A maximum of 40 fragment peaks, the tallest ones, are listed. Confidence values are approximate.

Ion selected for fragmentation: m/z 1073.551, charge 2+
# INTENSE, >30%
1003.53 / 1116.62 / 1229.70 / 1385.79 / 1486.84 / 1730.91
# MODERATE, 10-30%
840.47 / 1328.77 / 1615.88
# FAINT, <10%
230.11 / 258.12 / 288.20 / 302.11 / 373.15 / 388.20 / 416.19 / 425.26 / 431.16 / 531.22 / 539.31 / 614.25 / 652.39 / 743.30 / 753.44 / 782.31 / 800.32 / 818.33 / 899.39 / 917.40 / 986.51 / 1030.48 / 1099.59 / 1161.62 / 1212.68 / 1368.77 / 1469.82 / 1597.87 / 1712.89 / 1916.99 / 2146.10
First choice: SAAWDETGVLIYSTLNHIR - 0.99
Elemental formula: C96H148N26O30; Bonds covered: 15 of 18; Taxon: Saccharomyces cerevisiae; Observed mass: 2145.087 Da
Peak identities:
m/z 230.11: b3
m/z 258.12: int. AW
m/z 288.20: y2
m/z 302.11: int. WD
m/z 373.15: int. AWD
m/z 388.20: a4
m/z 416.19: b4
m/z 425.26: y3
m/z 431.16: int. WDE
m/z 531.22: b5
m/z 539.31: y4
m/z 652.39: y5
m/z 743.30: b7-H2O
m/z 753.44: y6
m/z 800.32: b8-H2O
m/z 818.33: b8
m/z 840.47: y7
m/z 899.39: b9-H2O
m/z 917.40: b9
m/z 1003.53: y8
m/z 1030.48: b10
m/z 1099.59: y9-NH3
m/z 1116.62: y9
m/z 1212.68: y10-NH3
m/z 1229.70: y10
m/z 1328.77: y11
m/z 1368.77: y12-NH3
m/z 1385.79: y12
m/z 1469.82: y13-NH3
m/z 1486.84: y13
m/z 1597.87: y14-H2O
m/z 1615.88: y14
m/z 1712.89: y15-H2O
m/z 1730.91: y15
m/z 1916.99: y16
m/z 2146.10: prec

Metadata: Material from Saccharomyces cerevisiae was analysed. Recorded for this sample: material: affinity pull-down eluate. The peptides come from proteins digested with trypsin. Analysis was carried out on Orbitrap Fusion Lumos. The software merged each recognised isotope cluster into one peak at charge 1.